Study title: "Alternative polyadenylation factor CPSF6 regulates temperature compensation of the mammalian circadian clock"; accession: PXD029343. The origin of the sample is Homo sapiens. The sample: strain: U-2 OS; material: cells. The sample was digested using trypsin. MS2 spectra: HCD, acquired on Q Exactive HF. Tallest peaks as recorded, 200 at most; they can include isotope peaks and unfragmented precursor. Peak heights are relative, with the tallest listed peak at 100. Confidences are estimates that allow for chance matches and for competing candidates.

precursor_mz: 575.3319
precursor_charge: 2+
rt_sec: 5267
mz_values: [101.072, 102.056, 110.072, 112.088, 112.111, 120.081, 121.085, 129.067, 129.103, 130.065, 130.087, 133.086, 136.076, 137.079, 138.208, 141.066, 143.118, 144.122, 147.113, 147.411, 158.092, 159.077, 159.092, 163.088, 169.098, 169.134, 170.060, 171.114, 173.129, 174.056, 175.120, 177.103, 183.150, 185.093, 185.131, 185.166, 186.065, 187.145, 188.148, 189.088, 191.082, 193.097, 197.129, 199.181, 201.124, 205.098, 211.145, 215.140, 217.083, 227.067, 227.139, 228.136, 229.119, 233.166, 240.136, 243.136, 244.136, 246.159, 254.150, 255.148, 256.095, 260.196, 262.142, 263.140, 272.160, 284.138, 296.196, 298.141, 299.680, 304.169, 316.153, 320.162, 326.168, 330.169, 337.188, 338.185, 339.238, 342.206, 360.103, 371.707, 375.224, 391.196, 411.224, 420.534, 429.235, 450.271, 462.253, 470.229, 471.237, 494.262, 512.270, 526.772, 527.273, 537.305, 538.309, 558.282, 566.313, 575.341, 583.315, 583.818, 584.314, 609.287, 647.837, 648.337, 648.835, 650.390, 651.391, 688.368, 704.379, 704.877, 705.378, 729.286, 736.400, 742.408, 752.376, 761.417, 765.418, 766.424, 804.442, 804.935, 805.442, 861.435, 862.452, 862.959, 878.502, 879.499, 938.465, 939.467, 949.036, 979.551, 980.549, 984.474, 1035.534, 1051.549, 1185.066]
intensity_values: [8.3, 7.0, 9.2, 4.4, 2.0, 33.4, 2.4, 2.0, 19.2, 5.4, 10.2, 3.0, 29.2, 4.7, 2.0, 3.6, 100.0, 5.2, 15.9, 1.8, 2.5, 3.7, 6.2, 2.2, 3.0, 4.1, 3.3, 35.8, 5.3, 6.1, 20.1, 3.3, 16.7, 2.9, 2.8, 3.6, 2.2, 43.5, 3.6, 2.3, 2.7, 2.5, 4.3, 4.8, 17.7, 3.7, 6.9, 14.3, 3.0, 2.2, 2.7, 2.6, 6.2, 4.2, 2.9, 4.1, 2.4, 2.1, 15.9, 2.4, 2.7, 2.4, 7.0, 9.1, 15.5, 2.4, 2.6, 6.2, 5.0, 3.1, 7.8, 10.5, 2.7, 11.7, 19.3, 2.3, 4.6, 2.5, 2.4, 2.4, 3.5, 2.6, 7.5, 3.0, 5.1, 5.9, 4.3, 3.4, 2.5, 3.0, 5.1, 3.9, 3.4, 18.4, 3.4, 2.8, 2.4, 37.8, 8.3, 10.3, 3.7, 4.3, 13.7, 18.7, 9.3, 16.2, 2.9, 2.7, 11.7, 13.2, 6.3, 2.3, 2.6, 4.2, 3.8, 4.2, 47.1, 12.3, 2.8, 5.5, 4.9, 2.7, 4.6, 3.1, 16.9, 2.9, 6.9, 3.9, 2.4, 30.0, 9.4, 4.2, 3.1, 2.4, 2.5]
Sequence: GITIDISLW[Trp->Kynurenin]K
Match probability: 90%
Not ruled out: none found
Calculated monoisotopic mass: 1148.6441 Da
Error: +4.5 ppm
Precursor neutral mass: 1148.649 Da
Explained peaks: 129.10 y1-H2O, 130.09 y1-NH3, 143.12 a2, 144.12 a2 M+1, 147.11 y1, 159.09 immonium W, 171.11 b2, 254.15 b3-H2O, 272.16 b3, 298.14 int DIS-H2O, 316.15 int DIS, 320.16 y2-NH3, 330.17 int TID, 337.19 y2, 342.21 int IDI, 391.20 int SLW[Trp->Kynurenin], 429.24 int IDIS, 450.27 y3, 537.31 y4, 538.31 y4 M+1, 650.39 y5, 651.39 y5 M+1, 765.42 y6, 766.42 y6 M+1, 878.50 y7, 879.50 y7 M+1, 979.55 y8, 980.55 y8 M+1